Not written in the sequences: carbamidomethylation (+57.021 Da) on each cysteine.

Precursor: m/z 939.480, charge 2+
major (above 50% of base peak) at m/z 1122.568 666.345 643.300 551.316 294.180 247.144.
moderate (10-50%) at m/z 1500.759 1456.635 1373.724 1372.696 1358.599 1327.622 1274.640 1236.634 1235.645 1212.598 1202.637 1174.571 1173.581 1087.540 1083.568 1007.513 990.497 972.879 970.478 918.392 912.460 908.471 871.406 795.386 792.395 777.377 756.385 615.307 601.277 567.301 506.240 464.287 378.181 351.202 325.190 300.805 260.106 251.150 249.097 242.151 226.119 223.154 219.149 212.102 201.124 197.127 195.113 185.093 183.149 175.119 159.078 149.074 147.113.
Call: VFMQHIDVLEN[Deamidated]SLGFK, confident, 99%
Formula: C86H132N20O25S; Calculated mass: 1876.9393 Da; Intensity explained: 68%; Bond coverage: 14 of 15; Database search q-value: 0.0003; Observed mass: 1876.945 Da
Interpreted peaks:
ion	m/z
y1+	147.113
SL internal	201.124
a2+	219.149
HI-CO internal	223.154
b2+	247.144
HI internal	251.150
MQ internal	260.106
y2+	294.180
y3+	351.202
b3+	378.181
y4+	464.287
b4+	506.240
y5+	551.316
a5+	615.307
b5+	643.300
y6+	666.345
b6+	756.385
y7-H2O+	777.377
y7+	795.386
b7+	871.406
y8+	908.471
b8+	970.478
y9-NH3+	990.497
b9+	1083.568
y10+	1122.568
b10+	1212.598
y11+	1235.645
b11+	1327.622
y12+	1372.696
y13+	1500.759

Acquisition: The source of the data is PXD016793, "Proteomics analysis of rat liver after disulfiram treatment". The sample was obtained from Rattus norvegicus. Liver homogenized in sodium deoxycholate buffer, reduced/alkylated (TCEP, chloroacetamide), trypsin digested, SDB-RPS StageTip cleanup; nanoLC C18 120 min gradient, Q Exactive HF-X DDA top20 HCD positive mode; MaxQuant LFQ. The protease here was trypsin. The fragments were produced by HCD.